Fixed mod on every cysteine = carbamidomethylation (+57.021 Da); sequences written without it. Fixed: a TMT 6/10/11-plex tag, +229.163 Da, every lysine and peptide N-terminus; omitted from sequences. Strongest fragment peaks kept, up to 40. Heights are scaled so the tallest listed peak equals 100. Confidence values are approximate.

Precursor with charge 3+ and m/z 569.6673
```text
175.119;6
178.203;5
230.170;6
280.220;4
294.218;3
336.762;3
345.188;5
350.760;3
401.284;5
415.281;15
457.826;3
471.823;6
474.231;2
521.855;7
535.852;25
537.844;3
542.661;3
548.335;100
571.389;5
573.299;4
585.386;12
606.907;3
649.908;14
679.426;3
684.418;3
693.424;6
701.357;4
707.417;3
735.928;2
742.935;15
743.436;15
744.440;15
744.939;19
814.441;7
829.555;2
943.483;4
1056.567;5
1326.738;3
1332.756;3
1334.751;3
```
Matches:
- KLELQVESM(+15.99)R | firm, 99%
Mods: oxidation on M9
Chemical formula: C68[13C]8H133N17[15N]2O22S
Monoisotopic mass: 1705.9802 Da
Share of listed intensity explained: 65%
Protein's organism: Mus musculus
Precursor neutral mass: 1705.980 Da
Order taken from the database: none
Ions assigned: 175.119 -> y1, 230.170 -> tag ion, 294.218 -> b1^2, 345.188 -> y3-CH4SO, 350.760 -> b2^2, 415.281 -> b3^2, 471.823 -> b4^2, 474.231 -> y4-CH4SO, 535.852 -> b5^2, 548.335 -> prec-CH4SO^3, 573.299 -> y5-CH4SO, 585.386 -> b6^2, 649.908 -> b7^2, 684.418 -> b8-H2O^2, 693.424 -> b8^2, 701.357 -> y6-CH4SO, 814.441 -> y7-CH4SO, 829.555 -> b3, 943.483 -> y8-CH4SO, 1056.567 -> y9-CH4SO

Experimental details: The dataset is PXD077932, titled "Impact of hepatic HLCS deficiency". Species: Mus musculus. Recorded for this sample: run type: fraction series; material: liver; genotype: Hlcs floxed; time: 24 h fasted; tmt mix: eGFP-injected control and iCre-injected Hlcs liver knockout; fraction: 7. Protease used: trypsin. The spectra come from Orbitrap Fusion Lumos, and fragmentation was by HCD.